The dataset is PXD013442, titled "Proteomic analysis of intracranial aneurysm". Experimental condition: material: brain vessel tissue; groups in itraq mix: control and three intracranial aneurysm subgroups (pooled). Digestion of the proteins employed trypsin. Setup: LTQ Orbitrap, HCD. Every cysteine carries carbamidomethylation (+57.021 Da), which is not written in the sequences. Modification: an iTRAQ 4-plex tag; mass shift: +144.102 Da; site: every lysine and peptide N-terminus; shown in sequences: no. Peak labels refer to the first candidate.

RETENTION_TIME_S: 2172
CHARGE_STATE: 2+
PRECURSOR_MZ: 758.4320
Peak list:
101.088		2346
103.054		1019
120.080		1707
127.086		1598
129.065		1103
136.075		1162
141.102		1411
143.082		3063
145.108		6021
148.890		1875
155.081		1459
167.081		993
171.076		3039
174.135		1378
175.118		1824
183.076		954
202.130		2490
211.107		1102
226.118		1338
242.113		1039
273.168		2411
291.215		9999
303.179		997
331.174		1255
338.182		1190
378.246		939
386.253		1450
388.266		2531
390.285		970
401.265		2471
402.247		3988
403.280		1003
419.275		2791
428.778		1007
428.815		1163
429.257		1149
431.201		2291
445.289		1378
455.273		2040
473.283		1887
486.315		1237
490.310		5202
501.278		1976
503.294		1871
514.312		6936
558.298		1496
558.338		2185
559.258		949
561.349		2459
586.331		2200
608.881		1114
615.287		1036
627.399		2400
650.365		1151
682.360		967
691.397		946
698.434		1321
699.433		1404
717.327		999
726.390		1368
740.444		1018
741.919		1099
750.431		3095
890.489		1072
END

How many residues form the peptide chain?
11 amino acid residues.

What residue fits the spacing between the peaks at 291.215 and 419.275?
Gap of 128.060 observed, consistent with residue mass 128.059 for glutamine (Q).

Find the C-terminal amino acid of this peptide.
Lysine, i.e. K.

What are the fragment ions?
145.108: tag ion
273.168: b(1)
291.215: y(1)
386.253: b(2)
401.265: y(2)-H2O
402.247: y(2)-NH3
419.275: y(2)
473.283: y(3)-NH3
486.315: a(3)
490.310: y(3)
514.312: b(3)
561.349: y(4)
627.399: b(4)
698.434: b(5)

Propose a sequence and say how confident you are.
1. QLQLAQEAAQK	fairly high

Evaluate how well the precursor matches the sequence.
Since the calculated m/z is 758.4403, the error works out to -10.9 ppm.

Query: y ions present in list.
y1, y2, y3 and y4.

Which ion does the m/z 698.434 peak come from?
The signal at m/z 698.434 is annotated b(5): the first 5 residues (QLQLA), charge 1+.